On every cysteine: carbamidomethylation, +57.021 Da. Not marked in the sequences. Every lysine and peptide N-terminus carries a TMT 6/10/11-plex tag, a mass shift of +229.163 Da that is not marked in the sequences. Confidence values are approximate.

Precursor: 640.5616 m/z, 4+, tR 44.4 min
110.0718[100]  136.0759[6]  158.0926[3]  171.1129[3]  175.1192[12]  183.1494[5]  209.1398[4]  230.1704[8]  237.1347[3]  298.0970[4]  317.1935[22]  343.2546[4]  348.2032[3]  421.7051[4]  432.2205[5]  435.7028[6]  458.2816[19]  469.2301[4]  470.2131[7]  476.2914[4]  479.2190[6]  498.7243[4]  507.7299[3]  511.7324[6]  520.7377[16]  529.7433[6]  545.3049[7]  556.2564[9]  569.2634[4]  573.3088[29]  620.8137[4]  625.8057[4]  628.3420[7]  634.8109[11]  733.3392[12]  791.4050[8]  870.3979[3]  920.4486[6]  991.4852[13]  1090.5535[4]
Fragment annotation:
immonium H	110.0718
immonium Y	136.0759
y1-NH3	158.0926
int. VA	171.1129
y1	175.1192
int. HV-CO	209.1398
tag ion	230.1704
int. HV	237.1347
int. CH	298.0970
y3	317.1935
b1	343.2546
int. PLH	348.2032
y4	432.2205
b5^2+	435.7028
b2	458.2816
b10^3+	469.2301
b6-H2O^2+	470.2131
b6^2+	479.2190
b7-H2O^2+	520.7377
b7^2+	529.7433
y5	545.3049
b8-H2O^2+	569.2634
b3	573.3088
b9-H2O^2+	625.8057
y6-CH4SO	628.3420
b9^2+	634.8109
b4	733.3392
y7-CH4SO	791.4050
b5	870.3979
y8-CH4SO	920.4486
y9-CH4SO	991.4852
y10-CH4SO	1090.5535
Top candidate: LDN(deam)CHSTPLHVAEYM(ox)LDAAR (confidence 0.90); LDN(deam)CHSTPLH(ox)VAEYMLDAAR (confidence 0.05)
Elemental formula: C106[13C]4H172N29[15N]O36S2; Calculated monoisotopic mass: 2558.2096 Da; Precursor mass error: +3.0 ppm; Explained intensity: 90%; Cleavages seen: 13 of 19; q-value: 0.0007; Source protein: Glycogen debranching enzyme (Agl, F8VPN4); Position in protein: 525-544; Protein's organism: Mus musculus; Precursor neutral mass: 2558.217 Da; Order taken from the database: P8-L9, V11-M15

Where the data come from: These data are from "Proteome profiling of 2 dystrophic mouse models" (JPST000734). Organism: Mus musculus. The sample: strain: C57BL/6 background; material: tibialis anterior muscle; health: mixed: healthy and Duchenne muscular dystrophy models; time: 16 weeks of age; multiplexed genotypes: wild type, mdx, mdx52 (3 mice each); fraction: IEF fraction 47. Proteins were cut into peptides with trypsin. Measured on Q Exactive (HCD).